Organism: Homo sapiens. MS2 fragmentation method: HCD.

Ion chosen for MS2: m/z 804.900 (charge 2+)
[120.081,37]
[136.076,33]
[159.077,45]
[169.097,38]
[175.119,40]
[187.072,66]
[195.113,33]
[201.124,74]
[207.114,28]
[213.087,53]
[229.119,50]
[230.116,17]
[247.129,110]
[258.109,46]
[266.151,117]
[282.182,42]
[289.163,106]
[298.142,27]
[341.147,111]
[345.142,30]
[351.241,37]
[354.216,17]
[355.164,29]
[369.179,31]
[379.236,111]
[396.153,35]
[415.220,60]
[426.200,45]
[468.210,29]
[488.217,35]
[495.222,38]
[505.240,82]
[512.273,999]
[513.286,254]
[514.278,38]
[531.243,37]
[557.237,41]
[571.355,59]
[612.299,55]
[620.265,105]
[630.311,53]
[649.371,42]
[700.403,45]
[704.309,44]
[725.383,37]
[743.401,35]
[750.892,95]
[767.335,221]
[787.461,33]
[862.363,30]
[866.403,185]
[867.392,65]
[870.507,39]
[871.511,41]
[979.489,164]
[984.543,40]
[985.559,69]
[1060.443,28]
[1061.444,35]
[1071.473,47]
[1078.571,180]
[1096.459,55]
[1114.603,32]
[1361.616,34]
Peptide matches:
- DAASSVVIVFDTDNR: secure, 99%
Modified residues: none
Elemental formula: C68H109N19O26
Explained intensity: 28%
Backbone bonds with an ion: 11 of 14
From protein: Carboxypeptidase D (CPD, O75976)
Position in protein: 1278-1292
Precursor neutral mass: 1607.785 Da
Ion assignments: 175.119 is y1 | 289.163 is y2 | 505.240 is y4 | 620.265 is y5 | 767.335 is y6 | 866.403 is y7 | 979.489 is y8 | 187.072 is b2 | 258.109 is b3 | 345.142 is b4 | 531.243 is b6 | 630.311 is b7 | 743.401 is b8 | 612.299 is b7-H2O | 725.383 is b8-H2O | 159.077 is a2 | 230.116 is a3 | 120.081 is immonium F